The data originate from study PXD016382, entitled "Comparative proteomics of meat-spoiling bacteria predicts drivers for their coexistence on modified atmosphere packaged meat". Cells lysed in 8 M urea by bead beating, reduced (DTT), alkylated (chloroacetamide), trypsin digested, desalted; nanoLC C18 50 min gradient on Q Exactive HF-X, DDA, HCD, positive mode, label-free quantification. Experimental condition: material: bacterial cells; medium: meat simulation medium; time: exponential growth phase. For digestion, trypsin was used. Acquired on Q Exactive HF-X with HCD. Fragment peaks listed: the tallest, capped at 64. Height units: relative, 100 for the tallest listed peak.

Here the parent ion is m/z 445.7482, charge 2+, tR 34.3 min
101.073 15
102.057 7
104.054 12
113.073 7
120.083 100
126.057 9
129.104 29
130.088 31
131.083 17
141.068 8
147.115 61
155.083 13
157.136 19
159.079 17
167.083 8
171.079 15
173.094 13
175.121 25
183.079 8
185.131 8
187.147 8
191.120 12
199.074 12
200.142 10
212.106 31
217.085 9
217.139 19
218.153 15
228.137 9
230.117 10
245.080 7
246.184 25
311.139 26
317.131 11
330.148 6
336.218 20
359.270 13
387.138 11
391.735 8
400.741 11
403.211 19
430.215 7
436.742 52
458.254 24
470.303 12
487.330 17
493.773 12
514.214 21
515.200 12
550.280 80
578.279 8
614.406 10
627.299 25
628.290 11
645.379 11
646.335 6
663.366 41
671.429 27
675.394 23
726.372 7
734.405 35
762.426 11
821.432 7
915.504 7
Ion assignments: y1 = 147.115, y2 = 246.184, y3 = 359.270, y4 = 487.330, y6 = 675.394, y7 = 762.426, y1-H2O = 129.104, y1-NH3 = 130.088, y4-NH3 = 470.303, b2-NH3 = 199.074, b4-NH3 = 387.138, b5-H2O = 514.214, b5-NH3 = 515.200, b6-H2O = 627.299, b6-NH3 = 628.290, b7-H2O = 726.372, a1 = 101.073, prec-H2O^2 = 436.742, GMQ internal = 317.131, GMQL internal = 430.215, immonium M = 104.054
Best hit: QSGMQLVK
Reliability: firm
Runners-up: -
Mass error: +14.3 ppm
Intensity explained: 35%
Bonds covered: 6 of 7
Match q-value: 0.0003
Precursor neutral mass: 889.482 Da
Stretches of unproven order: G3-M4